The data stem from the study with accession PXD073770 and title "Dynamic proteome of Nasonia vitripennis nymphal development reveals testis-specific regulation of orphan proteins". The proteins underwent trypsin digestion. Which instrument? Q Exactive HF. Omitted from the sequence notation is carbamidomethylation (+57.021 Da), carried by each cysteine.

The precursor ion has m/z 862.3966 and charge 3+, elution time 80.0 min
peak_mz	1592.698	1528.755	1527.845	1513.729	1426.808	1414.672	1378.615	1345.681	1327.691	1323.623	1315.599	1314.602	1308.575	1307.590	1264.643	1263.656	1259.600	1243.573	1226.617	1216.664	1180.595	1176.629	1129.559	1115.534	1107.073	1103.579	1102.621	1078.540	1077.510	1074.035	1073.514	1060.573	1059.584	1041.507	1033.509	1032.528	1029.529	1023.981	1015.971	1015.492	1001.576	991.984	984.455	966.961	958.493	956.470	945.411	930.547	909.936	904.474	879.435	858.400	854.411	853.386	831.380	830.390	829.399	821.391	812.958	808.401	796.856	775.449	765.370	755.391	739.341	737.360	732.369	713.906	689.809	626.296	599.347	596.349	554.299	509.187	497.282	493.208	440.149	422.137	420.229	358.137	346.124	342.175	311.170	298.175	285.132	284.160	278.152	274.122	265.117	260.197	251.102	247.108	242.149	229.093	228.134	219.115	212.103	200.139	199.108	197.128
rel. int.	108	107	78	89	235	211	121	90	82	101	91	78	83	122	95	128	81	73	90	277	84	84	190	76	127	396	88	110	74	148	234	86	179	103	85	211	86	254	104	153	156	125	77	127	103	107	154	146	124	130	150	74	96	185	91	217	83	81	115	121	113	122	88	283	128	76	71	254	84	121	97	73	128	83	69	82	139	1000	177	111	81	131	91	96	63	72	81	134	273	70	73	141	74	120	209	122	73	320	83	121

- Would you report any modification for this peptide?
  Yes, record oxidation on M3 and oxidation on M13.

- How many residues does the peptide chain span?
  22 residues.

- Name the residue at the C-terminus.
  K, that is, lysine.

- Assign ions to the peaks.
  y2 +MK = 278.152, y5 +SFN = 626.296, y7 +GF = 830.390, y8 +D = 945.411, y9 +K = 1073.514, y11 +SM[+15.9949] = 1307.590, y12 +A = 1378.615, y12 2+ = 689.809, y13 2+ +V = 739.341, y14 +D = 1592.698, y14 2+ = 796.856, y15 2+ +I = 853.386, y16 2+ +L = 909.936, y17 2+ +N = 966.961, b3 +EYM[+15.9949] = 440.149, b18 2+ = 1023.981, y11-CH4SO = 1243.573, b3-H2O = 422.137, a2 = 265.117, NNL internal = 342.175

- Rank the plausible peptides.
  EYM[+15.9949]VNNLIDVASM[+15.9949]KDGFSFNMK
Confidence: firm, 99%

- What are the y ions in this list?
  y2, y5, y7, y8, y9, y11, y12, y13, y14, y15, y16 and y17.

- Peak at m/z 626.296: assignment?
  What appears at m/z 626.296 is y5, namely the last 5 residues (SFNMK), charge 1+.